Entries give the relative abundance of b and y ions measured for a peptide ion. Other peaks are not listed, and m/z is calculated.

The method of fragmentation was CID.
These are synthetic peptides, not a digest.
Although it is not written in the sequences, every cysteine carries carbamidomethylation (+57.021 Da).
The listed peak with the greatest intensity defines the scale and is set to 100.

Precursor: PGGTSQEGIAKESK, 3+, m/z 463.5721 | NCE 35
147.113 , 2 (y1)
155.081 , 4 (b2)
212.103 , 3 (b3)
234.145 , 32 (y2)
246.145 , 1 (y4++)
281.663 , 4 (y5++)
313.151 , 4 (b4)
338.205 , 3 (y6++)
363.187 , 4 (y3)
366.716 , 25 (y7++)
400.183 , 4 (b5)
431.237 , 15 (y8++)
491.282 , 6 (y4)
495.267 , 2 (y9++)
513.764 , 3 (b11++)
528.241 , 8 (b6)
538.783 , 9 (y10++)
562.320 , 28 (y5)
578.286 , 45 (b12++)
589.307 , 7 (y11++)
617.817 , 25 (y12++)
621.802 , 10 (b13++)
646.328 , 100 (y13++)
657.284 , 8 (b7)
675.404 , 5 (y6)
714.305 , 10 (b8)
732.425 , 16 (y7)
827.389 , 6 (b9)
861.468 , 5 (y8)
898.427 , 6 (b10)
1026.521 , 2 (b11)

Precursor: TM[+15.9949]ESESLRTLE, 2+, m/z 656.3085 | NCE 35
249.090 , 17 (b2)
261.145 , 7 (y2)
316.192 , 1 (y5++)
359.708 , 3 (y6++)
362.192 , 7 (y3)
378.133 , 15 (b3)
424.230 , 1 (y7++)
465.165 , 9 (b4)
467.746 , 3 (y8++)
475.716 , 17 (b8++)
518.293 , 58 (y4)
526.240 , 45 (b9++)
532.267 , 8 (y9++)
582.782 , 100 (b10++)
594.208 , 77 (b5)
605.785 , 10 (y10++)
631.377 , 27 (y5)
681.240 , 11 (b6)
718.409 , 48 (y6)
794.324 , 14 (b7)
847.452 , 53 (y7)
934.484 , 48 (y8)
950.425 , 39 (b8)
1051.472 , 24 (b9)
1063.527 , 76 (y9)
1164.557 , 11 (b10)

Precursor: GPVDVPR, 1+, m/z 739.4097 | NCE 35
254.150 , 5 (b3)
272.172 , 16 (y2)
369.177 , 8 (b4)
371.240 , 100 (y3)
468.245 , 11 (b5)
486.267 , 12 (y4)
585.336 , 2 (y5)
682.388 , 3 (y6)

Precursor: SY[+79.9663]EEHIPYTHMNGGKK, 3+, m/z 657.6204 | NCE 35
252.150 , 2 (y5++)
275.208 , 2 (y2)
317.671 , 1 (y6++)
331.069 , 12 (b2)
332.229 , 2 (y3)
363.610 , 5 (b5++)
386.200 , 13 (y7++)
389.251 , 4 (y4)
420.152 , 5 (b6++)
436.724 , 13 (y8++)
460.112 , 12 (b3)
468.679 , 7 (b7++)
503.294 , 18 (y5)
518.256 , 7 (y9++)
550.210 , 11 (b8++)
566.782 , 100 (y10++)
589.154 , 14 (b4)
600.734 , 34 (b9++)
623.324 , 27 (y11++)
634.334 , 34 (y6)
669.264 , 11 (b10++)
691.854 , 11 (y12++)
726.213 , 42 (b5)
734.784 , 8 (b11++)
756.375 , 5 (y13++)
771.393 , 16 (y7)
791.805 , 9 (b12++)
820.896 , 23 (y14++)
839.297 , 70 (b6)
848.827 , 13 (b14++)
872.441 , 15 (y8)
912.874 , 41 (b15++)
936.350 , 2 (b7)
942.411 , 3 (y15++)
1035.504 , 2 (y9)
1099.413 , 7 (b8)
1132.557 , 15 (y10)
1200.461 , 1 (b9)

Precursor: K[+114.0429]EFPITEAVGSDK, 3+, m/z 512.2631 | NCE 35
175.090 , 1 (y3++)
253.134 , 2 (y5++)
262.140 , 2 (y2)
288.653 , 2 (y6++)
308.658 , 6 (b4++)
349.172 , 10 (y3)
353.174 , 5 (y7++)
365.200 , 14 (b5++)
372.188 , 4 (b2)
403.698 , 44 (y8++)
406.193 , 75 (y4)
415.724 , 27 (b6++)
460.240 , 1 (y9++)
480.245 , 29 (b7++)
505.262 , 40 (y5)
515.764 , 3 (b8++)
519.256 , 5 (b3)
565.298 , 100 (b9++)
576.299 , 26 (y6)
582.301 , 3 (y11++)
593.809 , 18 (b10++)
616.309 , 9 (b4)
637.325 , 9 (b11++)
646.822 , 3 (y12++)
694.838 , 4 (b12++)
705.341 , 15 (y7)
729.393 , 23 (b5)
806.389 , 23 (y8)
830.441 , 6 (b6)
1030.520 , 4 (b8)

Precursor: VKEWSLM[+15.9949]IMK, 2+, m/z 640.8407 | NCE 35
228.171 , 15 (b2)
278.153 , 6 (y2)
357.213 , 18 (b3)
391.237 , 6 (y3)
527.259 , 6 (y8++)
538.273 , 9 (y4)
543.293 , 9 (b4)
567.788 , 3 (b9++)
591.307 , 48 (y9++)
630.325 , 6 (b5)
651.357 , 6 (y5)
738.389 , 30 (y6)
743.409 , 6 (b6)
890.444 , 6 (b7)
924.468 , 55 (y7)
1003.528 , 9 (b8)
1053.511 , 100 (y8)
1134.569 , 12 (b9)

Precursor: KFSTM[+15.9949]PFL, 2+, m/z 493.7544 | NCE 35
276.171 , 7 (b2)
279.170 , 3 (y2)
354.673 , 7 (b6++)
363.203 , 5 (b3)
376.223 , 100 (y3)
428.207 , 68 (b7++)
464.250 , 7 (b4)
523.258 , 8 (y4)
611.286 , 90 (b5)
624.306 , 4 (y5)
708.339 , 4 (b6)
711.338 , 6 (y6)
855.407 , 37 (b7)

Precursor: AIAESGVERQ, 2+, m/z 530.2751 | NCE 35
185.128 , 26 (b2)
256.166 , 17 (b3)
303.178 , 6 (y2)
338.175 , 2 (y6++)
385.208 , 43 (b4)
402.696 , 9 (y7++)
432.220 , 9 (y3)
438.215 , 58 (y8++)
472.240 , 100 (b5)
494.757 , 25 (y9++)
588.310 , 53 (y5)
628.330 , 4 (b7)
675.342 , 85 (y6)
804.385 , 45 (y7)
875.422 , 81 (y8)

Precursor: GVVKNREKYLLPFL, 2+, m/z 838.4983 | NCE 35
279.170 , 4 (y2)
376.223 , 30 (y3)
489.307 , 8 (y4)
594.348 , 4 (b10++)
650.890 , 55 (b11++)
654.405 , 2 (b6)
699.417 , 14 (b12++)
710.919 , 2 (y11++)
760.453 , 2 (y12++)
765.455 , 2 (y6)
772.951 , 32 (b13++)
783.447 , 5 (b7)
809.988 , 2 (y13++)
893.549 , 2 (y7)
911.542 , 12 (b8)
1074.605 , 7 (b9)
1178.693 , 1 (y9)
1187.690 , 19 (b10)
1292.736 , 3 (y10)
1300.774 , 100 (b11)